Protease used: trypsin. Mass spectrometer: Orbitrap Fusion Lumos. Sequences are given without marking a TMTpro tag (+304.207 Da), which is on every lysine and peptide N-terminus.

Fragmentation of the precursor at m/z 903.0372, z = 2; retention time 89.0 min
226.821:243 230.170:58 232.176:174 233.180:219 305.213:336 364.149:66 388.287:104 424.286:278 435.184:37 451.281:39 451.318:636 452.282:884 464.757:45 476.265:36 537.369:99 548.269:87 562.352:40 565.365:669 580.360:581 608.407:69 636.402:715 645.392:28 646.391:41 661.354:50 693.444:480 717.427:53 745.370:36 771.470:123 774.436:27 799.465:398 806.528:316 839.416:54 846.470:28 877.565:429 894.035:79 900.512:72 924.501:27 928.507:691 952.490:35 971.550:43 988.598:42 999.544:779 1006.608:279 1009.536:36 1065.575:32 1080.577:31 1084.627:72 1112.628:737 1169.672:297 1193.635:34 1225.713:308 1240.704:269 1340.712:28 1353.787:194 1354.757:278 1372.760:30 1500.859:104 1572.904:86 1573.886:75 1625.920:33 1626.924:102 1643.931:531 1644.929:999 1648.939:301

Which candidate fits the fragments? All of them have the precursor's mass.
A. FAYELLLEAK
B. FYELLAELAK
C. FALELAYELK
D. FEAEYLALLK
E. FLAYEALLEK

E, i.e. FLAYEALLEK. Compare the matched b and y ions: 6 for A, 4 for B, 8 for C, 4 for D and 18 for E.

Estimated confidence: secure, 99%
Peaks accounted for: y1 451.318 | y2 580.360 | y3 693.444 | y4 806.528 | y5 877.565 | y6 1006.608 | y7 1169.672 | y8 1240.704 | y9 1353.787 | b1 452.282 | b2 565.365 | b3 636.402 | b4 799.465 | b5 928.507 | b6 999.544 | b7 1112.628 | b8 1225.713 | b9 1354.757 | y2-18 562.352 | y6-18 988.598 | a1 424.286 | a2 537.369 | a3 608.407 | a4 771.470 | a5 900.512 | a6 971.550 | a7 1084.627 | prec-18^2 894.035 | internal AYE 364.149 | internal AYEA 435.184 | cleaved tag 305.213